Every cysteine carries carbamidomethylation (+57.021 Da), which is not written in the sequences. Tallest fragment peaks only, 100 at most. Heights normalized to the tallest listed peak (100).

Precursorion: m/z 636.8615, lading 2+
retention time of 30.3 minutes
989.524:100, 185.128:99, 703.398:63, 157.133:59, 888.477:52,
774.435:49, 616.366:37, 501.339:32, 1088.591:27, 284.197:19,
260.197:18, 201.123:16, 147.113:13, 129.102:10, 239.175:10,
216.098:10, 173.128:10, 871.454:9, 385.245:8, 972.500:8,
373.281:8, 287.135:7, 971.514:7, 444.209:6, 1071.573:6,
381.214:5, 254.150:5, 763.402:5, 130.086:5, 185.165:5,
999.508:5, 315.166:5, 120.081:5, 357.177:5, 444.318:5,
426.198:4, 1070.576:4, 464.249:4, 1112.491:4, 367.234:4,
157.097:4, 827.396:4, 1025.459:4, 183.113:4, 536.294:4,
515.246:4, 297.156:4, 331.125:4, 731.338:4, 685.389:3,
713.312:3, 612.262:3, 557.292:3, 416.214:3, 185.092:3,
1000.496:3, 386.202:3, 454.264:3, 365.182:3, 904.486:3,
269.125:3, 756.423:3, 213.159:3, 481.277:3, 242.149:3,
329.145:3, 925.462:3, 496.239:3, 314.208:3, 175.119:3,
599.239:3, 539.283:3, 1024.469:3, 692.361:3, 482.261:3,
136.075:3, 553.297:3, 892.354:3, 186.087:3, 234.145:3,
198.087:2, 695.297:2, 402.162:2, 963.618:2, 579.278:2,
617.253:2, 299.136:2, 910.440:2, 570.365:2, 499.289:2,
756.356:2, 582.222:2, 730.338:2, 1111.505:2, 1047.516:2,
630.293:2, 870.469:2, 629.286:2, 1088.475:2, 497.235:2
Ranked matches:
1) ALVTNASN(+0.98)GAILK [0.99]
Calculated mass: 1271.7085 Da
Precursor mass error: -0.1 ppm
Cleavages seen: 11 of 12
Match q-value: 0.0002
Precursor neutral mass: 1271.708 Da
Order taken from the database: A1-L2
Fragment assignments: y1-H2O (129.102), y1-NH3 (130.086), y1 (147.113), a2 (157.133), VT-CO internal (173.128), VT-H2O internal (183.113), b2 (185.128), LV-CO internal (185.165), NA internal (186.087), TN-H2O internal (198.087), VT internal (201.123), LV internal (213.159), TN internal (216.098), GAI internal (242.149), y2 (260.197), TNA-H2O internal (269.125), b3 (284.197), TNA internal (287.135), VTN-H2O internal (297.156), LVT internal (314.208), VTN internal (315.166), ASN(+0.98)G internal (331.125), N(+0.98)GAI internal (357.177), b4-H2O (367.234), y3 (373.281), b4 (385.245), VTNA internal (386.202), y4 (444.318), b5-H2O (481.277), b5-NH3 (482.261), b5 (499.289), y5 (501.339), b6-NH3 (553.297), y6 (616.366), y7-H2O (685.389), y7 (703.398), y8-H2O (756.423), y8 (774.435), y9-H2O (870.469), y9-NH3 (871.454), y9 (888.477), y10-H2O (971.514), y10-NH3 (972.500), y10 (989.524), y11-H2O (1070.576), y11-NH3 (1071.573), y11 (1088.591)

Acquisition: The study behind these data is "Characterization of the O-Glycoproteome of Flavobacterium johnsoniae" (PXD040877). The sample was sourced from Flavobacterium johnsoniae UW101. Sample details: strain: UW101; extract: SDS-PAGE gel bands, trypsin digest. Peptides were generated by digestion with trypsin. The peptides were measured on Orbitrap Fusion Lumos.